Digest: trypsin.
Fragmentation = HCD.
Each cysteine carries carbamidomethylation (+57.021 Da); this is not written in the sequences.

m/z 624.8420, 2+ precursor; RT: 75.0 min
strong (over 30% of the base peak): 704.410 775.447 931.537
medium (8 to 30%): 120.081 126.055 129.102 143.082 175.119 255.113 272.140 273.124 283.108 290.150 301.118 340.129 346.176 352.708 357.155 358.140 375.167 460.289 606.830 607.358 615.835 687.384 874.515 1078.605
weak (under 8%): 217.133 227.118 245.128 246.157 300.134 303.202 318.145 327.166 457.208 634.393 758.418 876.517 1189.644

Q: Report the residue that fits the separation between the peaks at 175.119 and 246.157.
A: That is a gap of 71.038, so it matches alanine (A) (residue mass 71.037).

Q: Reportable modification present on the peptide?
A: Modified: yes (acetylation on the N-terminus).

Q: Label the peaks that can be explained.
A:
- 175.119: y1
- 246.157: y2
- 460.289: y4
- 607.358: y5
- 704.410: y6
- 352.708: y6 2+
- 775.447: y7
- 874.515: y8
- 931.537: y9
- 1078.605: y10
- 318.145: b2
- 375.167: b3
- 687.384: y6-NH3
- 758.418: y7-NH3
- 300.134: b2-H2O
- 301.118: b2-NH3
- 357.155: b3-H2O
- 358.140: b3-NH3
- 457.208: b4-NH3
- 143.082: a1
- 290.150: a2
- 615.835: precursor-H2O 2+
- 217.133: internal PF-CO
- 245.128: internal PF
- 346.176: internal PFT
- 120.081: F immonium

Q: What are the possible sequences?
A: [Acetyl]-QFGVAPFTIAR, 0.99

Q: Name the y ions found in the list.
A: y1, y2, y4, y5, y6, y7, y8, y9 and y10.

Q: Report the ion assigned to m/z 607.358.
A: m/z 607.358 = y5; the last 5 residues (FTIAR), charge 1+.